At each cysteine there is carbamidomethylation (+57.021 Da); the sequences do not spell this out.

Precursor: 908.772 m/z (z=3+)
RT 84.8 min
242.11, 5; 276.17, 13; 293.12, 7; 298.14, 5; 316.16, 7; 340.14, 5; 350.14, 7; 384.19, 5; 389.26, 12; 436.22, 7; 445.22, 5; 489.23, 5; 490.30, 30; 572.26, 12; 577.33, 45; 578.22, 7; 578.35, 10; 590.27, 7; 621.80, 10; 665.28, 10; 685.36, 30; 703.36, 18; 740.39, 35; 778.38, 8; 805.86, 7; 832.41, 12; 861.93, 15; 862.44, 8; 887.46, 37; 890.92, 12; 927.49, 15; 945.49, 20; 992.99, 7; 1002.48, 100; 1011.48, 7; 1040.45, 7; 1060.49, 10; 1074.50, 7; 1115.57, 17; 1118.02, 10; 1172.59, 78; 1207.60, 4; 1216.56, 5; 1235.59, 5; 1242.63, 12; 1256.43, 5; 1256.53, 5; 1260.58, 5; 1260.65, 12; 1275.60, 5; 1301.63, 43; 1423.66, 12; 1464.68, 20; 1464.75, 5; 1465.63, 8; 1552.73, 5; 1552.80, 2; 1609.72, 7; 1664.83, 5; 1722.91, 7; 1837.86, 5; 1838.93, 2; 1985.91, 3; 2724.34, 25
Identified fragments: 1002.48 is y8 | 1172.59 is y10 | 577.33 is y5 | 1301.63 is y11 | 887.46 is y7 | 740.39 is y6 | 490.30 is y4 | 685.36 is b7-H2O | 1464.68 is y12 | 945.49 is b9 | 703.36 is b7 | 1115.57 is y9 | 927.49 is b9-H2O | 276.17 is y2 | 1260.65 is b12 | 389.26 is y3 | 572.26 is b6-H2O | 832.41 is b8 | 1242.63 is b12-H2O | 350.14 is YEG internal | 590.27 is b6 | 1011.48 is y17++ | 242.11 is b3-H2O | 489.23 is b5 | 1552.73 is b14 | 1664.83 is y14 | 1837.86 is b17
Peptide candidates: {"STAQTTIEIDSLYEGIDFYSTITR": "probable"}
Modifications: none; Formula: C120H186N28O44; Calculated mass: 2723.3178 Da; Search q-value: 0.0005; Neutral mass: 2723.294 Da

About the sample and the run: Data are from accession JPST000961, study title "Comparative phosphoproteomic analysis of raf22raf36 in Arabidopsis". Origin (species): Arabidopsis thaliana. Digestion was done with trypsin. Acquisition was done on TripleTOF 5600.